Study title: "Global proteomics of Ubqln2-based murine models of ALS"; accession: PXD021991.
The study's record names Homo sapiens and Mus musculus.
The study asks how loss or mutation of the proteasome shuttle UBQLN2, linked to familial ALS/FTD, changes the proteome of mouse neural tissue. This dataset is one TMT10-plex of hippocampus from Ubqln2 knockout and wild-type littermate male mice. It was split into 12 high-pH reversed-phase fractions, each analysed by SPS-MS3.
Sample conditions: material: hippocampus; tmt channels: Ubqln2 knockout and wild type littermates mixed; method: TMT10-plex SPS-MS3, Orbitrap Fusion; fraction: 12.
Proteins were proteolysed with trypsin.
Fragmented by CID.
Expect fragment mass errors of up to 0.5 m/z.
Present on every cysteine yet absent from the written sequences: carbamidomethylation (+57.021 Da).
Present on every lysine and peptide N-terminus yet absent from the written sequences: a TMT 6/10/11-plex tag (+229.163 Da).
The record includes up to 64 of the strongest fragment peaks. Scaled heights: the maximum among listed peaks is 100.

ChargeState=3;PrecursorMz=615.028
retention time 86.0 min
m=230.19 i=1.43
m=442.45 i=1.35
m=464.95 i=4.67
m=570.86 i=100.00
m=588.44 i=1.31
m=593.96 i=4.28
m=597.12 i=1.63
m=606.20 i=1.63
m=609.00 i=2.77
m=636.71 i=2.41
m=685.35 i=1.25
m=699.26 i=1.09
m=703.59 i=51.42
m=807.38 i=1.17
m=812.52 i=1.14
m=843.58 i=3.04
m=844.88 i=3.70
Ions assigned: 703.59 y7+ | 636.71 y10++ +KPD | 442.45 b2+ +VL | 464.95 b4++ +EK | 570.86 b6++ +PD
Suggested sequence: VLEKPDPGSLSSR, 90%
Formula: C75[13C]8H141N19[15N]2O25 | Share of listed intensity explained: 87% | Cleavages seen: 4 of 12 | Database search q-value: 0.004 | Source protein: Brain-enriched guanylate kinase-associated protein (Begain, Q68EF6) | Position in protein: 186-198 | Taxon: Mus musculus | Order taken from the database: V1-L2, P5-D6, P7-R13